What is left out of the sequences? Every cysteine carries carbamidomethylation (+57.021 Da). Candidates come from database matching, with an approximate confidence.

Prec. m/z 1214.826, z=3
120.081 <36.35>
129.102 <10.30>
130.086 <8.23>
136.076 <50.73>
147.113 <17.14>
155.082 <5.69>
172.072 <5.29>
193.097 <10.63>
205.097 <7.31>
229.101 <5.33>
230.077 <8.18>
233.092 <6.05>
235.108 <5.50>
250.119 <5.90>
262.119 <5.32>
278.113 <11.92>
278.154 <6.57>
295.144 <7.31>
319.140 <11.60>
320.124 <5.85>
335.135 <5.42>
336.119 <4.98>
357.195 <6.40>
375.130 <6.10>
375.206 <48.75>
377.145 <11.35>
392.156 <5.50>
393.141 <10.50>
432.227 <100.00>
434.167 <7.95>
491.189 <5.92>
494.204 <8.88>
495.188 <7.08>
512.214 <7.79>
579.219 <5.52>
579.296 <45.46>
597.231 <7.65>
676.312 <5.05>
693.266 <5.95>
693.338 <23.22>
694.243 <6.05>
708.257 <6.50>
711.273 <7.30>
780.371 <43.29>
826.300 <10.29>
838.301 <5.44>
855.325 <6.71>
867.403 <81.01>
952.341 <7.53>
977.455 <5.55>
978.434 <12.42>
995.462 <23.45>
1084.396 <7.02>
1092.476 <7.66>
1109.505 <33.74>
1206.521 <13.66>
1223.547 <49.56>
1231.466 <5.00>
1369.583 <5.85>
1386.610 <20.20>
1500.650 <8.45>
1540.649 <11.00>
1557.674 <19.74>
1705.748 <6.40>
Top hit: GYN[Deamidated]GFGNDGSNFGGGGSYNDFGNYNNQSSNFGPMK
How sure: 95%
Runners-up: none
Modifications: deamidation on N3 | Order not shown by the fragments: G1-N3, F5-G6, G9-N11, G13-F21
Fragment ions: {"147.113": "y1", "278.154": "y2", "375.206": "y3", "432.227": "y4", "579.296": "y5", "693.338": "y6", "780.371": "y7", "867.403": "y8", "995.462": "y9", "1109.505": "y10", "1223.547": "y11", "1386.610": "y12", "1500.650": "y13", "1557.674": "y14", "336.119": "b3", "393.141": "b4", "597.231": "b6", "711.273": "b7", "826.300": "b8", "1084.396": "b11", "1231.466": "b12", "129.102": "y1-H2O", "130.086": "y1-NH3", "357.195": "y3-H2O", "676.312": "y6-NH3", "977.455": "y9-H2O", "978.434": "y9-NH3", "1369.583": "y12-NH3", "1540.649": "y14-NH3", "375.130": "b4-H2O", "579.219": "b6-H2O", "693.266": "b7-H2O", "694.243": "b7-NH3", "952.341": "b10-H2O", "193.097": "a2", "155.082": "internal GP", "172.072": "internal GN", "205.097": "internal GF", "229.101": "internal PM", "230.077": "internal ND", "250.119": "internal YN-CO", "262.119": "internal NF", "278.113": "internal YN", "319.140": "internal FGN", "320.124": "internal N[Deamidated]GF", "335.135": "internal GNY", "377.145": "internal NDF", "392.156": "internal NYN", "434.167": "internal FGND", "120.081": "Imm-F", "136.076": "Imm-Y"}

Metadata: The sample was obtained from Homo sapiens. Sample conditions: strain: HEK293; material: cells; fraction: 06. MS2 fragmentation method: HCD.